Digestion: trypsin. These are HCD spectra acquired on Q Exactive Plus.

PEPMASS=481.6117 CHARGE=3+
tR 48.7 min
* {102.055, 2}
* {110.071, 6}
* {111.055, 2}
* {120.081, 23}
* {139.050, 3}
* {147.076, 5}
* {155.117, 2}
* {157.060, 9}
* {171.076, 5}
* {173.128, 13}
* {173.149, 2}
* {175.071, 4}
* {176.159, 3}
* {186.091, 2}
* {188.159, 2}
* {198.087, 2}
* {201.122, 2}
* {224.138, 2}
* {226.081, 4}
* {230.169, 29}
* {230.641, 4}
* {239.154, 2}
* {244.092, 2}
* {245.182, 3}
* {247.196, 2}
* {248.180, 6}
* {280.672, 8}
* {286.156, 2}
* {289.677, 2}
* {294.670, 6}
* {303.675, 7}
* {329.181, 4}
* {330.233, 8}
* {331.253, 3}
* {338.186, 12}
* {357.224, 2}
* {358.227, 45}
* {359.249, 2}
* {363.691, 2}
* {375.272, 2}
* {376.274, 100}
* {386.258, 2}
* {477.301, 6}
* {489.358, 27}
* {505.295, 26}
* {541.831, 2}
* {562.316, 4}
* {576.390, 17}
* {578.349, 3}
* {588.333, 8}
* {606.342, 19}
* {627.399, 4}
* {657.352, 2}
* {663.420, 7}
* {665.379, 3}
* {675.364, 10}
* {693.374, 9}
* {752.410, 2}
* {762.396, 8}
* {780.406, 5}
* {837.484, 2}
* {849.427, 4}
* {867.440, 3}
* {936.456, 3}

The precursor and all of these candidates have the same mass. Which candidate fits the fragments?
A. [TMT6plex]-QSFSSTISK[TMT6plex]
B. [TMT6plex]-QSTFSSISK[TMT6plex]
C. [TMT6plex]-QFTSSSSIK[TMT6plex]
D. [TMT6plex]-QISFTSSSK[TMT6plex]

Choice C ([TMT6plex]-QFTSSSSIK[TMT6plex]). How many b and y ions does each candidate match? 4 for A, 7 for B, 12 for C and 2 for D.

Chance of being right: 0.99
Peak assignments: 376.274 y(1)+; 489.358 y(2)+; 245.182 y(2)++; 576.390 y(3)+; 663.420 y(4)+; 837.484 y(6)+; 358.227 b(1)+; 505.295 b(2)+; 606.342 b(3)+; 693.374 b(4)+; 780.406 b(5)+; 867.440 b(6)+; 359.249 y(1)-NH3+; 588.333 b(3)-H2O+; 675.364 b(4)-H2O+; 762.396 b(5)-H2O+; 849.427 b(6)-H2O+; 936.456 b(7)-H2O+; 330.233 a(1)+; 477.301 a(2)+; 578.349 a(3)+; 665.379 a(4)+; 752.410 a(5)+; 147.076 internal SS-CO; 157.060 internal SS-H2O; 173.128 internal SI-CO; 175.071 internal SS; 201.122 internal SI; 120.081 imm(F); 230.169 whole tag